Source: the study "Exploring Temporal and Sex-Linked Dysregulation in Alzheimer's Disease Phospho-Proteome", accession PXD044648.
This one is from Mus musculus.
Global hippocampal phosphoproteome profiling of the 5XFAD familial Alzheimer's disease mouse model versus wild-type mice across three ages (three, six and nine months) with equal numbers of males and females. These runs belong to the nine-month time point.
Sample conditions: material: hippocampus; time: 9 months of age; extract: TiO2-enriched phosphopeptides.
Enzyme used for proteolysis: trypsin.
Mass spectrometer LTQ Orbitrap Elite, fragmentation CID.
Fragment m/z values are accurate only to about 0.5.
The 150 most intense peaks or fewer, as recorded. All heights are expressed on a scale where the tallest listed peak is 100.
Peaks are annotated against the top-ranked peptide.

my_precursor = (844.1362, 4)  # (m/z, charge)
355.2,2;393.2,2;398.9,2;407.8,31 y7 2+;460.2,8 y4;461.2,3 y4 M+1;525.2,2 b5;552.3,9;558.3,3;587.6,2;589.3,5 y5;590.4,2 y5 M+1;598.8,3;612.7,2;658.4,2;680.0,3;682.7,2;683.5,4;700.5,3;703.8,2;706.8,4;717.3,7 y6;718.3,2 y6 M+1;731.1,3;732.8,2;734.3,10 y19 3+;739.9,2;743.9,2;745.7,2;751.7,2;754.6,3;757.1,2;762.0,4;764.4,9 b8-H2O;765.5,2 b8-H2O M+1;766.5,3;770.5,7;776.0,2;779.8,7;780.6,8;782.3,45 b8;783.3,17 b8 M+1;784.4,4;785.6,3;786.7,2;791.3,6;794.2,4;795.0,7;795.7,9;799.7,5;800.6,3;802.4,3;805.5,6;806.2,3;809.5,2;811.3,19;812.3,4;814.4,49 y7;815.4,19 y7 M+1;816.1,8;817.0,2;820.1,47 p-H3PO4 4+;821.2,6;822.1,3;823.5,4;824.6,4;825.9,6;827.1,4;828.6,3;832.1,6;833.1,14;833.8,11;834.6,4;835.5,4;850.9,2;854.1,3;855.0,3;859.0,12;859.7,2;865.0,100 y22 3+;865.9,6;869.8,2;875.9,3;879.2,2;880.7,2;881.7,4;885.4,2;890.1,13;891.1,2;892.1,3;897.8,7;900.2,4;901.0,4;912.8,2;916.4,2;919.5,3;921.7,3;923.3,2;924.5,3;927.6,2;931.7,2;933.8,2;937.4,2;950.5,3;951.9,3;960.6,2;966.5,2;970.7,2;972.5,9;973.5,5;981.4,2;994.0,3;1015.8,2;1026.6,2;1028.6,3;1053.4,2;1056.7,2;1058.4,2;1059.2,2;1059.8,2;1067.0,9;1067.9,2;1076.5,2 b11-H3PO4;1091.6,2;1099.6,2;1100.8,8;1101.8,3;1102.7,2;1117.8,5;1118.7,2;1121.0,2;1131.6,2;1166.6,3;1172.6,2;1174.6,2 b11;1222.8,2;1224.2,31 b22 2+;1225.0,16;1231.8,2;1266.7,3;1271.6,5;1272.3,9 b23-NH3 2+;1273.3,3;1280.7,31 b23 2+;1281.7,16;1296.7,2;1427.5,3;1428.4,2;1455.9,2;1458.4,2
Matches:
- SPPDQSAVPNT[Phospho]PPST[Phospho]PVKLEEDLPQEPTSR	about even
- SPPDQSAVPNT[Phospho]PPS[Phospho]TPVKLEEDLPQEPTSR	less likely
Protein: Alpha-adducin (Add1, Q9QYC0)
Species: Mus musculus